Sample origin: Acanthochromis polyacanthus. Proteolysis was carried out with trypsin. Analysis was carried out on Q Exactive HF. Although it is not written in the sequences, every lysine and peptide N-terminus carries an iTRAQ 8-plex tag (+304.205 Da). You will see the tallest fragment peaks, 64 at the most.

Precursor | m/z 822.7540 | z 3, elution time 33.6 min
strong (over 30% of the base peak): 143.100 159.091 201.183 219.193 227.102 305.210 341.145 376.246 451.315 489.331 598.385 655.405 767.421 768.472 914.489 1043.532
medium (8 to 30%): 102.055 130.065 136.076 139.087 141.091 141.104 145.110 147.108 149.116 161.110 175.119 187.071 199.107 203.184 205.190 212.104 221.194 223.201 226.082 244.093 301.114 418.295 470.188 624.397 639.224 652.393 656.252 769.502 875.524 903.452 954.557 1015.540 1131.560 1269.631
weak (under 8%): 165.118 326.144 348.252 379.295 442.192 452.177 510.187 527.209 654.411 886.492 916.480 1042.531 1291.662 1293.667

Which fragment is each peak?
  451.315 y1 +K
  598.385 y2 +F
  655.405 y3 +G
  954.557 y6 +GEL
  376.246 b1 +A
  489.331 b2 +L
  652.393 b3 +Y
  767.421 b4 +D
  914.489 b5 +F
  1043.532 b6 +E
  1269.631 b8 +PE
  348.252 a1
  624.397 a3
  886.492 a5
  1015.540 a6
  187.071 internal-EG
  199.107 internal-EP-CO
  226.082 internal-EN-H2O
  227.102 internal-EP
  244.093 internal-EN
  301.114 internal-NEG
  341.145 internal-PEN
  470.188 internal-EPEN
  527.209 internal-PENEG
  656.252 internal-PENEGE
  102.055 E immonium
  136.076 Y immonium
  305.210 whole tag

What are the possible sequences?
ALYDFEPENEGELGFK
Posterior probability: 90%
Not ruled out: none close

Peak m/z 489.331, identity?
The annotation at m/z 489.331 is b2, which stands for the first 2 residues (AL), charge 1+.

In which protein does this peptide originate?
Endophilin-A1-like (A0A3Q1GQP9), residues 296 to 311.

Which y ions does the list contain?
y1, y2, y3 and y6.